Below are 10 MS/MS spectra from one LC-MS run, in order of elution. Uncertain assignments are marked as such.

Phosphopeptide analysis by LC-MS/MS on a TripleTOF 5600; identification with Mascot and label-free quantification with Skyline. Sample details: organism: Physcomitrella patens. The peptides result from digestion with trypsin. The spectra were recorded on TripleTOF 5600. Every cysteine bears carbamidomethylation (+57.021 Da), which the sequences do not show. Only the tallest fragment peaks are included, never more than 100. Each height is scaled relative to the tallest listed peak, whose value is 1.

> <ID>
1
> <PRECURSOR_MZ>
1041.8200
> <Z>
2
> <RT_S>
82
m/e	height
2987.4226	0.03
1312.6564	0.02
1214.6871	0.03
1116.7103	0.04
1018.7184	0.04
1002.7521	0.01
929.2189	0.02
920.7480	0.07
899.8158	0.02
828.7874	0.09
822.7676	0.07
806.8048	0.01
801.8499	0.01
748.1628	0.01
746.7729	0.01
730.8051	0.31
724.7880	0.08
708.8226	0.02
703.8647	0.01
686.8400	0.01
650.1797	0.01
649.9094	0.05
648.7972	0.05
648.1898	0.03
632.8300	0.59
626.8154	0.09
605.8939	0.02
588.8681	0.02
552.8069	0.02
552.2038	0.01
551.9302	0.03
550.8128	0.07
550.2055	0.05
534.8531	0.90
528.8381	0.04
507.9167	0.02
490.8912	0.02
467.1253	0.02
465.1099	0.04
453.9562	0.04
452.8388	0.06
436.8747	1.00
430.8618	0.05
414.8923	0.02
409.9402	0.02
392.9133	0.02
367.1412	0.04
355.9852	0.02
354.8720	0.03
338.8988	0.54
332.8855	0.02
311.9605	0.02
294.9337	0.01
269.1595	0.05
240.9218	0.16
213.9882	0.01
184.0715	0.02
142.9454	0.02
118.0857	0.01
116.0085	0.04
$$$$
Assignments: none made
Best candidate: no peptide assigned
Precursor neutral mass: 2081.625 Da

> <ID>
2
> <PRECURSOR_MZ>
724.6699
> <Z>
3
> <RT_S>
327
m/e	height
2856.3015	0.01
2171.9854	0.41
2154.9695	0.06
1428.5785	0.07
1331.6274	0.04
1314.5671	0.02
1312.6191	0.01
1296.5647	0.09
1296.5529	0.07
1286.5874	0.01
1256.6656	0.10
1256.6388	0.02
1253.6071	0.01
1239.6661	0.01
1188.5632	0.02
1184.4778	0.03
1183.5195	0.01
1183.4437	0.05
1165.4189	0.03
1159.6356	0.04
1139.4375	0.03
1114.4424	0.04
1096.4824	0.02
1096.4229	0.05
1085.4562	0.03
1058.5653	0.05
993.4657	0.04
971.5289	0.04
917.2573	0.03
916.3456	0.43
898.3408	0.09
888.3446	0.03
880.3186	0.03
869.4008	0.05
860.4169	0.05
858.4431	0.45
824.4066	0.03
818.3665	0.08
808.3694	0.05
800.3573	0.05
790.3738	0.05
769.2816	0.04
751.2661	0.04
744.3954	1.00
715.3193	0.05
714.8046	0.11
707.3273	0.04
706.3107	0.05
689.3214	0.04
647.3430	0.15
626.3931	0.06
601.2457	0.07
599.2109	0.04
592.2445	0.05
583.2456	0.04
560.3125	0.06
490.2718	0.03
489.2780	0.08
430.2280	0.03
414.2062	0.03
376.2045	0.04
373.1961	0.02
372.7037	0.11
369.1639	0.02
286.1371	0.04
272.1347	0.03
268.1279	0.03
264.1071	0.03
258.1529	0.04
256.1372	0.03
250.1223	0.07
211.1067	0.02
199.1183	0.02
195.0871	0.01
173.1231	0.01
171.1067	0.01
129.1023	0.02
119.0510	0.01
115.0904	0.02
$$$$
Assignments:
- b2+, 258.1529
- y2-NH3+, 272.1347
- y7++, 372.7037
- b4-H3PO4+, 414.2062
- y4+, 489.2780
- y5+, 560.3125
- b11-H2O++, 592.2445
- b5+, 599.2109
- b11++, 601.2457
- y6+, 647.3430
- b7-H3PO4+, 689.3214
- b13++, 714.8046
- y7+, 744.3954
- b7-H2O+, 769.2816
- b8-H3PO4+, 818.3665
- y8+, 858.4431
- a8+, 888.3446
- b8-H2O+, 898.3408
- b8+, 916.3456
- y9+, 971.5289
- y10+, 1058.5653
- b10-H2O+, 1096.4229
- b10+, 1114.4424
- b11-H2O+, 1183.4437
- y12+, 1256.6656
- b12-H2O+, 1296.5529
- b12+, 1314.5671
- b13+, 1428.5785
- precursor+, 2171.9854
Best candidate: TRS[Phospho]SSSTEPTSLNPSALSNR
Assignment confidence: 45%
Lower-ranked matches: TRSS[Phospho]SSTEPTSLNPSALSNR 30%; TRSSS[Phospho]STEPTSLNPSALSNR 20%; TRSSSS[Phospho]TEPTSLNPSALSNR 5%
Precursor neutral mass: 2170.988 Da

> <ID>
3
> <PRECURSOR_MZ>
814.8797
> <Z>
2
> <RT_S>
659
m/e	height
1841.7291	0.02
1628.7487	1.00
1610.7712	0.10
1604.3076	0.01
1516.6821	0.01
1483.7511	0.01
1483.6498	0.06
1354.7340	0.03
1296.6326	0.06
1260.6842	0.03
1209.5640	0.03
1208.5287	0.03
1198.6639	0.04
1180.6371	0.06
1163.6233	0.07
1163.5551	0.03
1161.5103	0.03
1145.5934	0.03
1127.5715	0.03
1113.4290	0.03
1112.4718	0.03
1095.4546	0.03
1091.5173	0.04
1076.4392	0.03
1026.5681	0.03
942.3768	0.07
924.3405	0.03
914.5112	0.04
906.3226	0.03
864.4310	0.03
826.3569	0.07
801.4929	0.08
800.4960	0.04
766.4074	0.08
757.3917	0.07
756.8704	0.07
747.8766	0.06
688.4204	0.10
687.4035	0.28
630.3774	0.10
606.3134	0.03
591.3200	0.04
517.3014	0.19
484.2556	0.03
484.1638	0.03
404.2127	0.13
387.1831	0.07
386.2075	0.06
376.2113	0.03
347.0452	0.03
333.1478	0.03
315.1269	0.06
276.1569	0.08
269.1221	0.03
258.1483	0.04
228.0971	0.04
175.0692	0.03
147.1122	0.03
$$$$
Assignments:
- y1+, 147.1122
- b3-H2O+, 228.0971
- y2-H2O+, 258.1483
- y2+, 276.1569
- b4-H2O+, 315.1269
- y3-H2O+, 386.2075
- y3-NH3+, 387.1831
- y3+, 404.2127
- y4+, 517.3014
- y5+, 630.3774
- y6+, 687.4035
- y7+, 800.4960
- b9-H2O+, 924.3405
- b11-NH3+, 1095.4546
- b11+, 1112.4718
- b12-H3PO4+, 1127.5715
- y11-H3PO4+, 1198.6639
- b12-NH3+, 1208.5287
- y10+, 1209.5640
- y11+, 1296.6326
- precursor+, 1628.7487
Best candidate: GTSSSS[Phospho]QNIGLLQEK
Assignment confidence: 65%
Lower-ranked matches: GTSSS[Phospho]SQNIGLLQEK 30%
Precursor neutral mass: 1627.745 Da

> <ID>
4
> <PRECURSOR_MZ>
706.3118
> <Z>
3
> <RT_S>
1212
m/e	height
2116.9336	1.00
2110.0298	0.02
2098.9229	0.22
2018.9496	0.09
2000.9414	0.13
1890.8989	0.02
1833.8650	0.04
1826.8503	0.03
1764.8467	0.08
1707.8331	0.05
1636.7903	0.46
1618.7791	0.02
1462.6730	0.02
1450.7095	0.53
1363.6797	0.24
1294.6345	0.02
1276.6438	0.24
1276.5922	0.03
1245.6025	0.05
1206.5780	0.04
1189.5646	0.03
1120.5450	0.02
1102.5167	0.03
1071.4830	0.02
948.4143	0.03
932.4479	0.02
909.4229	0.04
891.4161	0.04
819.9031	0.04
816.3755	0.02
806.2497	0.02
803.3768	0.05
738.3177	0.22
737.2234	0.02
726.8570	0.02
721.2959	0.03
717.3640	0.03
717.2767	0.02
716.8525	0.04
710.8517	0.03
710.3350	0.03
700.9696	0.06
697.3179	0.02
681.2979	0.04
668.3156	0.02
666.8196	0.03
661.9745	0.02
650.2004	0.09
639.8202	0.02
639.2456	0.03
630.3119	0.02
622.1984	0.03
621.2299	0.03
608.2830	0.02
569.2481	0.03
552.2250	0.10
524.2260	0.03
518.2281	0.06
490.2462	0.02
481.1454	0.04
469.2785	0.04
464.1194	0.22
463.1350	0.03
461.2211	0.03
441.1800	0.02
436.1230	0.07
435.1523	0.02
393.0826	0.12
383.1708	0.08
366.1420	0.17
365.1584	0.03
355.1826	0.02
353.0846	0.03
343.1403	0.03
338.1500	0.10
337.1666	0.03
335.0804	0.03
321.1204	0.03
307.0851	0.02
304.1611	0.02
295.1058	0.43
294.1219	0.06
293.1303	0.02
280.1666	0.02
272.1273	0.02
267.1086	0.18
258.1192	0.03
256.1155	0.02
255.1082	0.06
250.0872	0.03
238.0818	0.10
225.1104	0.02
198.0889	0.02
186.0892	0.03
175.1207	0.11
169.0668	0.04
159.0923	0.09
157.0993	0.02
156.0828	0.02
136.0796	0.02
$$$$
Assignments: none made
Best candidate: none found
Precursor neutral mass: 2115.914 Da

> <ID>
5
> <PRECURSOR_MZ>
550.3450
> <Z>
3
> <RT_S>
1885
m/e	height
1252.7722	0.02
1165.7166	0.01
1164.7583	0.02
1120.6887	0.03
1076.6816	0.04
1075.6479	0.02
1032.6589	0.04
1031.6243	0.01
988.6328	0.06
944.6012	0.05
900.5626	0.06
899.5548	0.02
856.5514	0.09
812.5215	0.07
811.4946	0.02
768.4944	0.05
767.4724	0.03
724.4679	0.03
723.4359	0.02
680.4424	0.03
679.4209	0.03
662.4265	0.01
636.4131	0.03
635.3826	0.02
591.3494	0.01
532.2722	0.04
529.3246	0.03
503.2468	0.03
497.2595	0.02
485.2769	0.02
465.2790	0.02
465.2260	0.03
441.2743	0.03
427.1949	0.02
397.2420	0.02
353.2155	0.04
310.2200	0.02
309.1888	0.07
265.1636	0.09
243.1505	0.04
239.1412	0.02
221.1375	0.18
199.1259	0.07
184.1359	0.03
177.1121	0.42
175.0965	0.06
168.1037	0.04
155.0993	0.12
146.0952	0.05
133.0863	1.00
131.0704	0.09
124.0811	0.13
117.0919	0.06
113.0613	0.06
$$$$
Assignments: none made
Best candidate: unidentified
Precursor neutral mass: 1648.013 Da

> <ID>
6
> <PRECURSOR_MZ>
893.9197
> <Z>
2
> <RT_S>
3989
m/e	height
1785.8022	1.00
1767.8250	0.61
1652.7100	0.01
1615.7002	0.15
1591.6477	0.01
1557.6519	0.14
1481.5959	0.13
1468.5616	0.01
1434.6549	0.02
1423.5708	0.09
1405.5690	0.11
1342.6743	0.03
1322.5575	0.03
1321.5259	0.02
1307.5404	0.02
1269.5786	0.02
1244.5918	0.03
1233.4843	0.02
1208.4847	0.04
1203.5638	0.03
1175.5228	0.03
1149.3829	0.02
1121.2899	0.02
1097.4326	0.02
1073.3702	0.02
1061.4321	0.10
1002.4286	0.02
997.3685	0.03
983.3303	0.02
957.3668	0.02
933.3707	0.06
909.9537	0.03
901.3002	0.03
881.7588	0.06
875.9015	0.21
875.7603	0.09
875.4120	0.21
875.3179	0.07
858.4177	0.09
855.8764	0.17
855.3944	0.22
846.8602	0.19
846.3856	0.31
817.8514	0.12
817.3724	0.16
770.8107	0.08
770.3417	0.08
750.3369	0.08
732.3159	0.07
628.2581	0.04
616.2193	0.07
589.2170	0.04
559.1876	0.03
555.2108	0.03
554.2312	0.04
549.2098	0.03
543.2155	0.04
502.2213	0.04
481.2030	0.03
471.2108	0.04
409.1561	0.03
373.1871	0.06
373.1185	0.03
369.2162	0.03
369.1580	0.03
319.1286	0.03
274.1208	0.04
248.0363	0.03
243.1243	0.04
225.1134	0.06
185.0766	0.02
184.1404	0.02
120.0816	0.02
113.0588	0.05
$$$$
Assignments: none made
Best candidate: no confident match
Precursor neutral mass: 1785.825 Da

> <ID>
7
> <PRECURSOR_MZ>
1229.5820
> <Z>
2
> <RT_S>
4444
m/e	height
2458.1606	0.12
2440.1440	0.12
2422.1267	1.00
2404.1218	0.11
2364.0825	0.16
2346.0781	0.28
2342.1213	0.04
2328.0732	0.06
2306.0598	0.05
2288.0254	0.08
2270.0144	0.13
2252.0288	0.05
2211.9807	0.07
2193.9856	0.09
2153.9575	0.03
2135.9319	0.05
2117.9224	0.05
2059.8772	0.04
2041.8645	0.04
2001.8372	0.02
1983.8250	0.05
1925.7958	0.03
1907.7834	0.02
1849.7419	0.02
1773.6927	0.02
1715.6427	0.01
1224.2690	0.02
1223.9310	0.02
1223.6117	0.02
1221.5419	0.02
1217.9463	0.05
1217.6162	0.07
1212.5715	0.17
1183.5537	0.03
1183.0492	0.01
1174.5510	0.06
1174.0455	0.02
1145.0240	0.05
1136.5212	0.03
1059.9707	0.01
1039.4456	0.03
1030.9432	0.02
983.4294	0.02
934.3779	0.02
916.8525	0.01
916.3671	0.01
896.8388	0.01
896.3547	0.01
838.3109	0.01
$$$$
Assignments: none made
Best candidate: no peptide assigned
Precursor neutral mass: 2457.149 Da

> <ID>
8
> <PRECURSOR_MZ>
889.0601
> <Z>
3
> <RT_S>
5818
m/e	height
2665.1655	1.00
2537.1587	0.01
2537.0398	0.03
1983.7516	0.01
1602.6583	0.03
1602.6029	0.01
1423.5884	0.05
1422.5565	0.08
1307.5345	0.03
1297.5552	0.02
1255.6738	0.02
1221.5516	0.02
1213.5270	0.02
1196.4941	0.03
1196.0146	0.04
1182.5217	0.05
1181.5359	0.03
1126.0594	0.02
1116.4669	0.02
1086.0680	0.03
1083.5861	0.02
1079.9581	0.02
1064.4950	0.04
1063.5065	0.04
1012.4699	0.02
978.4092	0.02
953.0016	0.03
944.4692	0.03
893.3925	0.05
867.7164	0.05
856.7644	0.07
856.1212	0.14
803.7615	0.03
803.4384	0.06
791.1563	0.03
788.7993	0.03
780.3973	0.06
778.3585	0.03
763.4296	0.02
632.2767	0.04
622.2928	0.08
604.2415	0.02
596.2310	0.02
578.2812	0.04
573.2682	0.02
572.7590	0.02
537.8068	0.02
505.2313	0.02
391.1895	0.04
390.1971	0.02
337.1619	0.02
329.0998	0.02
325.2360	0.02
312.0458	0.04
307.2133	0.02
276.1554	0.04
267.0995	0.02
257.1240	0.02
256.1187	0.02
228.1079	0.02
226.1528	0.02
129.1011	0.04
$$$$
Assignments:
- y1-H2O+, 129.1011
- b2+, 226.1528
- y2+, 276.1554
- b3-H2O+, 307.2133
- y3+, 391.1895
- b10++, 572.7590
- b11++, 622.2928
- y7+, 778.3585
- precursor-CH4SO+++, 867.7164
- y8+, 893.3925
- y10+, 1063.5065
- b20-NH3++, 1079.9581
- y12+, 1307.5345
- y13+, 1422.5565
- b14+, 1602.6583
- y23+, 2537.0398
Best candidate: KPVSNNGYM[Oxidation]HVDEDGIDNSSVDEK
Assignment confidence: 90%
Lower-ranked matches: nothing close
Chemical formula: C109H169N31O45S | Precursor error: -0.9 ppm | Precursor neutral mass: 2664.158 Da

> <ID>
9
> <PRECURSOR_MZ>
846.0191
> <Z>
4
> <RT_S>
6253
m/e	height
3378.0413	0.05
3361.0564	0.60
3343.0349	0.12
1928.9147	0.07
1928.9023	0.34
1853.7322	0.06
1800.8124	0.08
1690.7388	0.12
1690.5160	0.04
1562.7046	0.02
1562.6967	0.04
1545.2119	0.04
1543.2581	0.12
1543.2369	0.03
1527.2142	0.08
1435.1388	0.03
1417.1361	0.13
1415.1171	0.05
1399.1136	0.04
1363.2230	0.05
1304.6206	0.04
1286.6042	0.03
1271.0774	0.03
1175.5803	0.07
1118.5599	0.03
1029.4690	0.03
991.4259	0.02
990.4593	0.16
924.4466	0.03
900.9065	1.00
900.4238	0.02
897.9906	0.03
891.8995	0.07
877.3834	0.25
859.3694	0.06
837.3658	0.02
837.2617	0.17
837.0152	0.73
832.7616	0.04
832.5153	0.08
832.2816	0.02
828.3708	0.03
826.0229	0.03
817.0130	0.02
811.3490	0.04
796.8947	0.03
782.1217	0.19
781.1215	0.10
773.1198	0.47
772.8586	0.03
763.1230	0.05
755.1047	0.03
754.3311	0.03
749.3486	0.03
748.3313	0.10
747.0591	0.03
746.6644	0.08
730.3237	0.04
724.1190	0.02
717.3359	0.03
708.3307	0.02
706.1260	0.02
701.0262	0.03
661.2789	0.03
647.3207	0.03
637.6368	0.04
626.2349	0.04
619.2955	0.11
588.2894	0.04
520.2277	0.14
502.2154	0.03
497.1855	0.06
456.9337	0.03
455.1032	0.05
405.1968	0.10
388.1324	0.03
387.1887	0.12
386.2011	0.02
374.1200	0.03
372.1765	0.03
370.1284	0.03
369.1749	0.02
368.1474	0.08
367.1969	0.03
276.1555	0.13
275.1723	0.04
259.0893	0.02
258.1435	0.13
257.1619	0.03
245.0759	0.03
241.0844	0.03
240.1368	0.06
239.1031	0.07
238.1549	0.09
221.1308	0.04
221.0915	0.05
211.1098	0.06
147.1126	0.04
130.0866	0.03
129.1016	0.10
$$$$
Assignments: none made
Best candidate: not identified
Precursor neutral mass: 3380.047 Da

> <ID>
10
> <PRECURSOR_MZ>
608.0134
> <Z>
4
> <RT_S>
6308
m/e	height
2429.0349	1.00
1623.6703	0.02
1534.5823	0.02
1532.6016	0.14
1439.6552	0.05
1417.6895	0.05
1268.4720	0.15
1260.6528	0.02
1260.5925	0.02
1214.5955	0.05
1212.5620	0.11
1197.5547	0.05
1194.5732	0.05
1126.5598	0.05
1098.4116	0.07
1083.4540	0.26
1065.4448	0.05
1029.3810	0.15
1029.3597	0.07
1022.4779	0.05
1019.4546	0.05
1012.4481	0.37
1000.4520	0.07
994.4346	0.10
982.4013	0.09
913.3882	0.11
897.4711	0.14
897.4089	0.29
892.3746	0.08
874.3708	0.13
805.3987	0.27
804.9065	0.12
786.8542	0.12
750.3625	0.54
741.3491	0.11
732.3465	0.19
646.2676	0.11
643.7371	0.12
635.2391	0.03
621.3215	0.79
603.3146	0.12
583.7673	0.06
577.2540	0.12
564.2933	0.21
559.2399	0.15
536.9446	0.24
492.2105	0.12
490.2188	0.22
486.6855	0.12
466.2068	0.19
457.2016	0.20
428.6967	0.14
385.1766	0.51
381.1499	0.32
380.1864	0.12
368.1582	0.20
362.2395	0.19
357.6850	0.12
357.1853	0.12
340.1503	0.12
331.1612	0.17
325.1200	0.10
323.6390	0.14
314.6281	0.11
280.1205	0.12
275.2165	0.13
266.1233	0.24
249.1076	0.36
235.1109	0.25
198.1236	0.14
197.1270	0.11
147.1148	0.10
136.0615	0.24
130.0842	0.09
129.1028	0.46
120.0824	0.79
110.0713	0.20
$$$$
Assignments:
- imm H, 110.0713
- imm F, 120.0824
- y1-H2O+, 129.1028
- y1-NH3+, 130.0842
- y1+, 147.1148
- b2+, 266.1233
- b5-H3PO4++, 280.1205
- b6-H3PO4++, 323.6390
- internal DSK, 331.1612
- y3+, 362.2395
- b7-H3PO4++, 380.1864
- b3-H2O+, 385.1766
- b9-H3PO4++, 466.2068
- b8++, 486.6855
- b4+, 490.2188
- b5-H3PO4+, 559.2399
- y5+, 564.2933
- y6-H2O+, 603.3146
- y6+, 621.3215
- b12-H2O++, 643.7371
- b6-H3PO4+, 646.2676
- y7-H2O+, 732.3465
- y7+, 750.3625
- y15++, 786.8542
- b8-H3PO4+, 874.3708
- y9-H2O+, 994.4346
- y9+, 1012.4481
- b9+, 1029.3810
- b10-H2O+, 1098.4116
- y11-H2O+, 1194.5732
- y11+, 1212.5620
- y14-H2O+, 1439.6552
- b14+, 1532.6016
- precursor+, 2429.0349
Best candidate: HQHSS[Phospho]SLDGSTSLDFEGSDSKK
Assignment confidence: 50%
Lower-ranked matches: HQHSSS[Phospho]LDGSTSLDFEGSDSKK 40%; HQHS[Phospho]SSLDGSTSLDFEGSDSKK 5%
Precursor neutral mass: 2428.024 Da